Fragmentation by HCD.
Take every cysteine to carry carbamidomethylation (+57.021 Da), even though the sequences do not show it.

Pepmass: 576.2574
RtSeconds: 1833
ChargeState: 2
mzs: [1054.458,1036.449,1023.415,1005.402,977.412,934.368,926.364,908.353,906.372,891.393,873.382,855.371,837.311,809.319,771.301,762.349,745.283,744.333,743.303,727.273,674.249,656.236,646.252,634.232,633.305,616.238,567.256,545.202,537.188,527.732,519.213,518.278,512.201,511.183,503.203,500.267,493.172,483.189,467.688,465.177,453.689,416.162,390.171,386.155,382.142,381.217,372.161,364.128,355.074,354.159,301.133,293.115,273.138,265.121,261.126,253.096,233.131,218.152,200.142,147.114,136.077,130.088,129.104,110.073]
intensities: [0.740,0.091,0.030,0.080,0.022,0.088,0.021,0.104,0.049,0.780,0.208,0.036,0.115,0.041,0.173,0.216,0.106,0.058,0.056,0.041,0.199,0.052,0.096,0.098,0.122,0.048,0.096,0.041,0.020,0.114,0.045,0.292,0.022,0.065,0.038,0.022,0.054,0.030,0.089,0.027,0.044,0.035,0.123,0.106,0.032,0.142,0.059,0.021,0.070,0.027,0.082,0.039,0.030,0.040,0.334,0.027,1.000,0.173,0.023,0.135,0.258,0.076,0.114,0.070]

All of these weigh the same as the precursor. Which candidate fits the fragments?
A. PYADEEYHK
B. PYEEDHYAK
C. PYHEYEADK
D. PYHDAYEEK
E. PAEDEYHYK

Best fit: B
How many b and y ions match? 7 for A, 18 for B, 7 for C, 7 for D and 5 for E.

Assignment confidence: 0.99
Peak identities: {"y1+ +K": 147.114, "y2+ +A": 218.152, "y3+ +Y": 381.217, "y4+ +H": 518.278, "y5+ +D": 633.305, "y6+ +E": 762.349, "y7+ +E": 891.393, "y8+ +Y": 1054.458, "y8++": 527.732, "b2+ +PY": 261.126, "b3+ +E": 390.171, "b4+ +E": 519.213, "b6+ +DH": 771.301, "b6++": 386.155, "b7+ +Y": 934.368, "b7++": 467.688, "b8+ +A": 1005.402, "b8++": 503.203, "y1-H2O+": 129.104, "y1-NH3+": 130.088, "y2-H2O+": 200.142, "y4-H2O+": 500.267, "y6-H2O+": 744.333, "y7-H2O+": 873.382, "y8-H2O+": 1036.449, "b3-H2O+": 372.161, "a2+": 233.131, "a6+": 743.303, "a7+": 906.372, "a8+": 977.412, "prec-H2O++": 567.256, "internal-DH": 253.096, "internal-YE-CO": 265.121, "internal-HY-CO": 273.138, "internal-YE": 293.115, "internal-HY": 301.133, "internal-EDH-H2O": 364.128, "internal-EDH": 382.142, "internal-DHY": 416.162, "internal-EEDH": 511.183, "internal-YEED": 537.188, "internal-EDHY": 545.202, "imm H": 110.073, "imm Y": 136.077}